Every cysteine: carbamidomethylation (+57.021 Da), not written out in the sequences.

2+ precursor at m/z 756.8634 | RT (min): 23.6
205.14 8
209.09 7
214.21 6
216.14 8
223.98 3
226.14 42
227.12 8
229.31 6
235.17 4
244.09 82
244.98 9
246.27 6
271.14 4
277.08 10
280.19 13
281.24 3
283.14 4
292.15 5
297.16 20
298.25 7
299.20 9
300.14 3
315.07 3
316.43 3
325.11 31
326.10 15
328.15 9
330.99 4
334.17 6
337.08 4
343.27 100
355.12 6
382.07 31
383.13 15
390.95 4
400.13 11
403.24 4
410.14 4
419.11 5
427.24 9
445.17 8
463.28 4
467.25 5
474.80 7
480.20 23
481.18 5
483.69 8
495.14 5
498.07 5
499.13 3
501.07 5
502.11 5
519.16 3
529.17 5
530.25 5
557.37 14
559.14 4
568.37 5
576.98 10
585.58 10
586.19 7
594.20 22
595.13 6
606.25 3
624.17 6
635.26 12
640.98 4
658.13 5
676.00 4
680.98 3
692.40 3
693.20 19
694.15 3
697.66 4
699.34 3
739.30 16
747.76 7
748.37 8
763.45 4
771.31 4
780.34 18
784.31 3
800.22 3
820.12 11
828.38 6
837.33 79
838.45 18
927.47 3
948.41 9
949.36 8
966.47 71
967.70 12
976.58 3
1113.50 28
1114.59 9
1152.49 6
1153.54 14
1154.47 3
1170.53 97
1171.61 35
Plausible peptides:
#1 ENVGFEGSVNHPAR (confidence 99%)
Molecular formula: C64H97N21O22 | Calculated mass: 1511.7117 Da | Matched intensity: 66% | Backbone bonds with an ion: 10 of 13 | From protein: Galactose-1-phosphate uridylyltransferase (galT, P39575) | Neutral mass: 1511.712 Da | Residues whose order the peaks leave open: E1-N2, H11-P12, A13-R14
Assignments:
- y_2, 246.27
- y_4, 480.20
- y_5, 594.20
- y_6, 693.20
- y_7, 780.34
- y_8, 837.33
- y_9, 966.47
- y_10, 1113.50
- y_10^2, 557.37
- y_11, 1170.53
- y_12^2, 635.26
- b_2, 244.09
- b_4, 400.13
- b_8, 820.12
- y_4-NH3, 463.28
- y_9-H2O, 948.41
- b_2-H2O, 226.14
- b_4-H2O, 382.07
- b_5-H2O, 529.17
- a_2, 216.14
- a_3, 315.07
- a_5, 519.16
- b_3-H2O or y_3-H2O, 325.11
- y_3 or b_3, 343.27
- b_11-NH3 or y_11-NH3, 1153.54
- y_4 13C, 481.18
- y_5 13C, 595.13
- y_6 13C, 694.15
- y_8 13C, 838.45
- y_10 13C, 1114.59
- y_11 13C, 1171.61

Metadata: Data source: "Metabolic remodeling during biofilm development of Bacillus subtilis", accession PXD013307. Source organism: Bacillus subtilis subsp. subtilis NCIB 3610 = ATCC 6051 = DSM 10. Sample conditions: strain: NCIB 3610; material: pellicle biofilm cells; time: 28 h. The proteins were cleaved with trypsin. Fragmentation = HCD. Fragment tolerance: 0.5 m/z.